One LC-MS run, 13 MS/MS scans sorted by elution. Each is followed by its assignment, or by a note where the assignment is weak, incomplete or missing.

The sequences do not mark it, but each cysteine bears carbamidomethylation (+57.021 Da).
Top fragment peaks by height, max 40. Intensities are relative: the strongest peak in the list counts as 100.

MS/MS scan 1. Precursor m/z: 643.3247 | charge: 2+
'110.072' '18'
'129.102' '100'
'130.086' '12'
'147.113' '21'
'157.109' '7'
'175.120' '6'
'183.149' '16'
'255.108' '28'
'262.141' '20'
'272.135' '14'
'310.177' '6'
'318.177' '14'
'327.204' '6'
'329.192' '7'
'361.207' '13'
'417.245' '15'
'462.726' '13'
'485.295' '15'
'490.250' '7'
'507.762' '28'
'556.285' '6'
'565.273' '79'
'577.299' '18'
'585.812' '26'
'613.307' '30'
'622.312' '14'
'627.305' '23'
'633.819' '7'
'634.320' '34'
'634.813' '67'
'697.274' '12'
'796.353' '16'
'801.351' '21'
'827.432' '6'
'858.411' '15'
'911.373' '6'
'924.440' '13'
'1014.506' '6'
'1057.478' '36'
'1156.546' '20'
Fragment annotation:
imm. H: 110.072
y1-H2O: 129.102
y1-NH3: 130.086
y1: 147.113
y2: 262.141
y3: 361.207
b8^2+: 462.726
y4: 490.250
y5: 627.305
p-H2O^2+: 633.819
p-NH3^2+: 634.320
y7: 827.432
b8: 924.440
y9: 1057.478
y10: 1156.546
Best match: KVDDTVHEVDK isolated at M+1 - confident
Stretches of unproven order: T5-V6

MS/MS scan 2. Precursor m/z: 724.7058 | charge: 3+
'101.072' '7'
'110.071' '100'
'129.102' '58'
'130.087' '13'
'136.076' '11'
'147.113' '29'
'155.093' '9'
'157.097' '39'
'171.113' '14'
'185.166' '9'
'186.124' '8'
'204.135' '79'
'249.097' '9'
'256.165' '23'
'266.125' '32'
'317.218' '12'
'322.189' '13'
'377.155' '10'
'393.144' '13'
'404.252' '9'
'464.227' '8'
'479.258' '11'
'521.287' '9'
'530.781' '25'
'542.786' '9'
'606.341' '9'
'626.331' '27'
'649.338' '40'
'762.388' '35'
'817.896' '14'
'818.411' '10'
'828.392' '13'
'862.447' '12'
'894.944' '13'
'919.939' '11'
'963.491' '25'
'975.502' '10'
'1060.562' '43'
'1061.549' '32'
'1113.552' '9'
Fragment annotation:
imm. Q: 101.072
imm. H: 110.071
a1: 129.102
y1-NH3: 130.087
y1: 147.113
b1: 157.097
IG internal: 171.113
y2-H2O: 186.124
y2: 204.135
b2: 256.165
QH internal: 266.125
y3: 317.218
y4: 404.252
HQPT internal: 464.227
b4: 521.287
y10^2+: 530.781
b5: 649.338
y14^2+: 762.388
y15-NH3^2+: 817.896
b14^2+: 828.392
y8: 862.447
y16^2+: 894.944
b16-NH3^2+: 919.939
y9: 963.491
b8: 975.502
y10: 1060.562
Best match: (carb)-LVQHQPTQHPTSEELSIGK - fairly confident
Stretches of unproven order: P6-Q8, S12-E14

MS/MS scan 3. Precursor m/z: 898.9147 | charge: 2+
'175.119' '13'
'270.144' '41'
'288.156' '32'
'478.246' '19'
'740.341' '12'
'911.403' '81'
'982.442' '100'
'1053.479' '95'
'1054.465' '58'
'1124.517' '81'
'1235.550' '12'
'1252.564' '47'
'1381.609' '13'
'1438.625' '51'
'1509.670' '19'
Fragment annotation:
y1: 175.119
b3-H2O: 270.144
b3: 288.156
y4: 478.246
y6: 740.341
y8: 911.403
y9: 982.442
y10: 1053.479
y11: 1124.517
y12-NH3: 1235.550
y12: 1252.564
y13: 1381.609
y14: 1438.625
y15: 1509.670
Best match: SSLAGEQAAAGNFDTAMR - leaning

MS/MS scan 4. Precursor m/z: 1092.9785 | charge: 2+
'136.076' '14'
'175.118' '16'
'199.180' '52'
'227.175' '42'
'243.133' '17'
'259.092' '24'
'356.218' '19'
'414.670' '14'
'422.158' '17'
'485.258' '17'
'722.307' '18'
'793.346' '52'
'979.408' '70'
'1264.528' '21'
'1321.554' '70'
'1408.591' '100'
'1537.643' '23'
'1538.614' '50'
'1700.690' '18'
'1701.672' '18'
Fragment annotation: none
Best match: unassigned

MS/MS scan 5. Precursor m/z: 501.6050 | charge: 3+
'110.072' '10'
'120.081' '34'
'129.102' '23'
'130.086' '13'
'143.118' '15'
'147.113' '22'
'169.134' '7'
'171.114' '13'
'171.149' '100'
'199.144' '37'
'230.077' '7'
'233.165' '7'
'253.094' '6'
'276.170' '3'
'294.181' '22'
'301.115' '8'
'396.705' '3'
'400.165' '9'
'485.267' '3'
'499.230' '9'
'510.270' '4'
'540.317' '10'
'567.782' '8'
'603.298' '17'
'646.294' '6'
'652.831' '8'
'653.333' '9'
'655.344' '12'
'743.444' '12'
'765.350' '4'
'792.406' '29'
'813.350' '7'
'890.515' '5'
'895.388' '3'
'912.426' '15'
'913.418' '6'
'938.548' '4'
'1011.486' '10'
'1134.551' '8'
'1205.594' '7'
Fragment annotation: none
Best match: no confident match

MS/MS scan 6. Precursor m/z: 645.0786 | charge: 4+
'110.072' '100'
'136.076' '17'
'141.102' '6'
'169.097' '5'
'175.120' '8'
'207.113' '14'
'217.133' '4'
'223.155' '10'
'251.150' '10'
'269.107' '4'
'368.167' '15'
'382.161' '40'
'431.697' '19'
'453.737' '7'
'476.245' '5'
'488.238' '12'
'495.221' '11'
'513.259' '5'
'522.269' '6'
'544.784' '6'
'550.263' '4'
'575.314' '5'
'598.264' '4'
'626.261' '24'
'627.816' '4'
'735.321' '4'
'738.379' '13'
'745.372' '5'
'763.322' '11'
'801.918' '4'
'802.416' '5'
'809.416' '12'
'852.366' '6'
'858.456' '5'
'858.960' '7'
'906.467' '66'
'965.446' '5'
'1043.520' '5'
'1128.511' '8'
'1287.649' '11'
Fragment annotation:
imm. H: 110.072
imm. Y: 136.076
PA-CO internal: 141.102
PA internal: 169.097
y1: 175.120
a2: 223.155
b2: 251.150
MH internal: 269.107
b6^2+: 382.161
b7^2+: 431.697
y8^2+: 453.737
y4: 476.245
b8^2+: 488.238
b4: 495.221
y9-H2O^2+: 513.259
y9^2+: 522.269
b9^2+: 544.784
y5: 575.314
a5: 598.264
b5: 626.261
a6: 735.321
y6: 738.379
y13^2+: 745.372
b6: 763.322
y14^2+: 801.918
y14^2+ isotope: 802.416
y7: 809.416
y15^2+: 858.456
y15^2+ isotope: 858.960
y8: 906.467
y9: 1043.520
y11: 1287.649
Best match: HIEDMHVLITTPFHPAYVSAE(me)R - fairly confident
Stretches of unproven order: H1-I2, E3-D4, P12-F13, S19-E21

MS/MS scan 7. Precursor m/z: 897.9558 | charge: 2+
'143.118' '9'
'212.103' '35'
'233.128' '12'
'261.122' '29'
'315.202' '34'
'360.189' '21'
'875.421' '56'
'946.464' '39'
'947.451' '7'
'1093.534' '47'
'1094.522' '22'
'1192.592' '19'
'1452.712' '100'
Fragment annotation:
b3-H2O: 212.103
PY-CO internal: 233.128
PY internal: 261.122
PYV internal: 360.189
y7: 875.421
y8: 946.464
y9: 1093.534
y10: 1192.592
y12: 1452.712
Best match: ATGIPYVFAPCVAVCR(me) - doubtful

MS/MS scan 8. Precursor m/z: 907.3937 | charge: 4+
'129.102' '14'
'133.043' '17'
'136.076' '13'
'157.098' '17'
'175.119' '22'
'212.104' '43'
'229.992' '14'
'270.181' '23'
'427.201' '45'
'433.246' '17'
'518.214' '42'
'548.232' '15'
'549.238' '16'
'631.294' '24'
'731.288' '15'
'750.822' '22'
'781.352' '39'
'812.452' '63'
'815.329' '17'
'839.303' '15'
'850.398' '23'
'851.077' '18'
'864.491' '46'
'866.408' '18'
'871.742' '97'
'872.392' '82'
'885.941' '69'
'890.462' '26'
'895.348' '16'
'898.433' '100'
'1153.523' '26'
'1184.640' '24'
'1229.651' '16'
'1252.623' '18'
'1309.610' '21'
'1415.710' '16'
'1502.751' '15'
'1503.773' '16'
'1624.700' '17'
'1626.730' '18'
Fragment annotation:
imm. C(cam): 133.043
imm. Y: 136.076
y1: 175.119
b14^2+: 750.822
y6: 781.352
b15^2+: 815.329
b16^2+: 895.348
y10: 1252.623
y13: 1624.700
Best match: LPAETGQHDDTGYDECIVPCDMNLITDQDFR isolated at M+1 - tentative

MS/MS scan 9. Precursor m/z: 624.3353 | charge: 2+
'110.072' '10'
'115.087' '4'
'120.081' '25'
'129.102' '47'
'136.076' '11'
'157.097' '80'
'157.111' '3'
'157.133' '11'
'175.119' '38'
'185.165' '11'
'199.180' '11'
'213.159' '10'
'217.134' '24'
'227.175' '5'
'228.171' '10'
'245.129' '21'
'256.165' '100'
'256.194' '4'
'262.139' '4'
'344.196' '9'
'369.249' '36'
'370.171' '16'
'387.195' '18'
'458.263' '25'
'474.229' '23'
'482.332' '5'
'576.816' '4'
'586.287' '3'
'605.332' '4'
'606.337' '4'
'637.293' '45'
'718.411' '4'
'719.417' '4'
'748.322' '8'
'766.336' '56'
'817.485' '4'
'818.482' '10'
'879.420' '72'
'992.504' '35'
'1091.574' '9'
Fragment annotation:
a1: 129.102
imm. Y: 136.076
b1: 157.097
y1: 175.119
VI-CO internal: 185.165
IL-CO internal: 199.180
VI internal: 213.159
IL internal: 227.175
a2: 228.171
b2: 256.165
b3: 369.249
y3-NH3: 370.171
y3: 387.195
y4: 474.229
b4: 482.332
y5: 637.293
y6-H2O: 748.322
y6: 766.336
y7: 879.420
y8: 992.504
y9: 1091.574
Best match: (carb)-LVILEYSPDR - fairly confident
Stretches of unproven order: P8-D9

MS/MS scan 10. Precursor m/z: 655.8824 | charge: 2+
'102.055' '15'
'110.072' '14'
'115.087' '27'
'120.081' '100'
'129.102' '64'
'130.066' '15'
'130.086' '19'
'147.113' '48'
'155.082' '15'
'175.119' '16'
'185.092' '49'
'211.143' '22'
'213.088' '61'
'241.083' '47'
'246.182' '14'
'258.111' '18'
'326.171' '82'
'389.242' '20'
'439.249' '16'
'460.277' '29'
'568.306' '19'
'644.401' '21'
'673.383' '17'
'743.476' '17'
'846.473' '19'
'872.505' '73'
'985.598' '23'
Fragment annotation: none
Best match: unidentified

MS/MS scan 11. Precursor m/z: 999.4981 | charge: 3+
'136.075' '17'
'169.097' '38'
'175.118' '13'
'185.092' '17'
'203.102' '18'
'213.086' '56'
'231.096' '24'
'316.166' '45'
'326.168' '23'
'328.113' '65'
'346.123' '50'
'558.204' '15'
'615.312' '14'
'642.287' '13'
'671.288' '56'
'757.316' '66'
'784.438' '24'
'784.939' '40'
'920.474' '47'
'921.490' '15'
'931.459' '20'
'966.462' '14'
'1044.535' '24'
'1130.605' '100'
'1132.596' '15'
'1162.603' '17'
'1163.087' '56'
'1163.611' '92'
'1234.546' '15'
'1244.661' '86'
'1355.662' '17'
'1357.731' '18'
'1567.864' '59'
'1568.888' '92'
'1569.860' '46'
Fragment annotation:
imm. Y: 136.075
PA internal: 169.097
y1: 175.118
a2: 203.102
b2-H2O: 213.086
b2: 231.096
PAF internal: 316.166
PDL internal: 326.168
b3-H2O: 328.113
b3: 346.123
b5: 558.204
PAFYY internal: 642.287
b6: 671.288
PAFYYD internal: 757.316
y14^2+: 784.438
y14^2+ isotope: 784.939
y8: 920.474
y10: 1130.605
y20^2+: 1162.603
y11: 1244.661
y12: 1357.731
y14: 1567.864
Best match: TEDPDLPAFYYDPLINPITSTNKVDR isolated at M+2 - fairly confident
Stretches of unproven order: T1-E2, P4-D5, P7-D12, P13-L14, P17-I18, T19-D25

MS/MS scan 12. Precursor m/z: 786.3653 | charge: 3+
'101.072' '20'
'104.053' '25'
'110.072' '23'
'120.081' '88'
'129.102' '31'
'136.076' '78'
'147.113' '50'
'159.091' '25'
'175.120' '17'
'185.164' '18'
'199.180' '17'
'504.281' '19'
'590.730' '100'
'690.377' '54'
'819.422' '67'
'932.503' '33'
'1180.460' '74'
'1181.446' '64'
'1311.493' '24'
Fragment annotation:
imm. M: 104.053
imm. F: 120.081
y1-H2O: 129.102
y1: 147.113
y5: 504.281
b9^2+: 590.730
y7: 690.377
y8: 819.422
y9: 932.503
b9: 1180.460
b10: 1311.493
Best match: CEDDRFELDMLLESVNAATK isolated at M+1 - fairly confident
Stretches of unproven order: C1-D9, S14-V15, N16-T19

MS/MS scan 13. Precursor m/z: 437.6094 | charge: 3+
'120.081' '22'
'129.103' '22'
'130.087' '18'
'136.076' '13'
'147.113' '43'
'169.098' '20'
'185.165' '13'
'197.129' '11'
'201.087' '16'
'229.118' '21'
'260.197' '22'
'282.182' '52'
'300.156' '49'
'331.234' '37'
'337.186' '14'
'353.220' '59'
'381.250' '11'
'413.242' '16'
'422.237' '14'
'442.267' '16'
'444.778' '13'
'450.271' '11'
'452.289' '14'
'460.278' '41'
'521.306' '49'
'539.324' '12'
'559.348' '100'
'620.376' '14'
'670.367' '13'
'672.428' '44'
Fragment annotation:
y1-H2O: 129.103
y1-NH3: 130.087
y1: 147.113
PA internal: 169.098
b2: 197.129
EA internal: 201.087
VE internal: 229.118
y2: 260.197
PAL internal: 282.182
VEA internal: 300.156
y3: 331.234
PALA internal: 353.220
b4: 381.250
IVEA internal: 413.242
y4-H2O: 442.267
b5: 452.289
y4: 460.278
b6-H2O: 521.306
b6: 539.324
y5: 559.348
b7-H2O: 620.376
y6: 672.428
Best match: VPALASVIVEALK isolated at M+1 - confident
Stretches of unproven order: V1-P2, A3-L4

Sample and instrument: The protease used was trypsin. The instrument used was Q Exactive.